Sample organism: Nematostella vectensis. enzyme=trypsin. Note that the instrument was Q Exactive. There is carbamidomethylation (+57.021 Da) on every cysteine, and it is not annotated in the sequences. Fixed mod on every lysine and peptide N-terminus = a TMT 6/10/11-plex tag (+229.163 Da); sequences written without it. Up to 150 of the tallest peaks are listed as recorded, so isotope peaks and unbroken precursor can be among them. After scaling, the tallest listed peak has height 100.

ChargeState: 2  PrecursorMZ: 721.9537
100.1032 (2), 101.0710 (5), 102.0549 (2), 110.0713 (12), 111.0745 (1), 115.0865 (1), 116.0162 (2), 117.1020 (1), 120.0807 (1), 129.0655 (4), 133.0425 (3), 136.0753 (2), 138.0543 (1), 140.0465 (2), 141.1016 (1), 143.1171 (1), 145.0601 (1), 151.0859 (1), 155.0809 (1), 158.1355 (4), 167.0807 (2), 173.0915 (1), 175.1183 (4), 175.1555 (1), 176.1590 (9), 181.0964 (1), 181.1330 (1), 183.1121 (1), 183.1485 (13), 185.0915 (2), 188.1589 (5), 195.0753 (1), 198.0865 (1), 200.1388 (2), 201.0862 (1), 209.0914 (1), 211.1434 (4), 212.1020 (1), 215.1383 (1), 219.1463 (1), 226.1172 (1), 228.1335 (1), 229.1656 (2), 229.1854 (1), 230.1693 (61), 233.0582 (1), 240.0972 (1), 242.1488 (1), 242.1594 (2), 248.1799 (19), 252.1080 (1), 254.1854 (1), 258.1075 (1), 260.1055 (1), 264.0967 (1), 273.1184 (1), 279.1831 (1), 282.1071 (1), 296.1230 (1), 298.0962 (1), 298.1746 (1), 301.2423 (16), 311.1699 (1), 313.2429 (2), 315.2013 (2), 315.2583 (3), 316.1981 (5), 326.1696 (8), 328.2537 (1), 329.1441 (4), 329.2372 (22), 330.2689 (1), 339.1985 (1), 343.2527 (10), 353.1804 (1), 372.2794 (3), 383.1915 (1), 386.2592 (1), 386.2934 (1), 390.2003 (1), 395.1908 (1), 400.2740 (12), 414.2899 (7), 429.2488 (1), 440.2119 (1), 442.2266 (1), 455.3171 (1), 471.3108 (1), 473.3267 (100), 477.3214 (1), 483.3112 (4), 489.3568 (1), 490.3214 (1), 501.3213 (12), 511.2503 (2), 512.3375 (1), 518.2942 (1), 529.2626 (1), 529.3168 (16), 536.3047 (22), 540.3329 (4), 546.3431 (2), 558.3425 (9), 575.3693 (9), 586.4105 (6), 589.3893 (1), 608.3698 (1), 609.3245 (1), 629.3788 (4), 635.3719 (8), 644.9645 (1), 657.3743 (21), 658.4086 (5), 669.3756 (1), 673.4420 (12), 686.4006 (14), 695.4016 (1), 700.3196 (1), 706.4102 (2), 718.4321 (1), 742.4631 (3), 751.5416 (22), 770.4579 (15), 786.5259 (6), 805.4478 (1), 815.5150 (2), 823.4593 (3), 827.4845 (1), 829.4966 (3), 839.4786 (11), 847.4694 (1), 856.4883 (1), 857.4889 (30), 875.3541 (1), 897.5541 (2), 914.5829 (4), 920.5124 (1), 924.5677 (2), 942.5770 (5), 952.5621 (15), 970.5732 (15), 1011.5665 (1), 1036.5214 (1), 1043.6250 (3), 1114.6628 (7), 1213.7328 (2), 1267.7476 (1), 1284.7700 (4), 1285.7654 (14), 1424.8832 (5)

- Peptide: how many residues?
  Residues: 9.

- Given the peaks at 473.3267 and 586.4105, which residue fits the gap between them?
  The gap equals 113.0838 and corresponds to leucine or isoleucine (L/I), which has a residue mass of 113.0841.

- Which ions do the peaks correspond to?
  473.3267 = y2 +PK, 586.4105 = y3 +I, 673.4420 = y4 +S, 786.5259 = y5 +L, 914.5829 = y6 +Q, 1043.6250 = y7 +E, 1114.6628 = y8 +A, 329.2372 = b1 +V, 400.2740 = b2 +A, 529.3168 = b3 +E, 657.3743 = b4 +Q, 770.4579 = b5 +L, 857.4889 = b6 +S, 970.5732 = b7 +I, 455.3171 = y2-H2O, 897.5541 = y6-NH3, 839.4786 = b6-H2O, 952.5621 = b7-H2O, 301.2423 = a1, 372.2794 = a2, 501.3213 = a3, 629.3788 = a4, 742.4631 = a5, 829.4966 = a6, 942.5770 = a7, 173.0915 = internal-AE-CO, 183.1485 = internal-IP-CO, 201.0862 = internal-AE, 211.1434 = internal-IP, 240.0972 = internal-EQ-H2O, 242.1488 = internal-QL, 258.1075 = internal-EQ, 298.1746 = internal-SIP, 329.1441 = internal-AEQ, 442.2266 = internal-AEQL, 101.0710 = immonium Q, 102.0549 = immonium E, 230.1693 = intact tag

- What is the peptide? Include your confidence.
  VAEQLSIPK
Probability: 99%

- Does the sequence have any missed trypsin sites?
  None present.

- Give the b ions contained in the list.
  b1, b2, b3, b4, b5, b6 and b7.

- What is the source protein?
  Nuclear protein localization protein 4 homolog (NEMVEDRAFT_v1g176363, A7T2C7), residues 32 to 40.

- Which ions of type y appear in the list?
  y2, y3, y4, y5, y6, y7 and y8.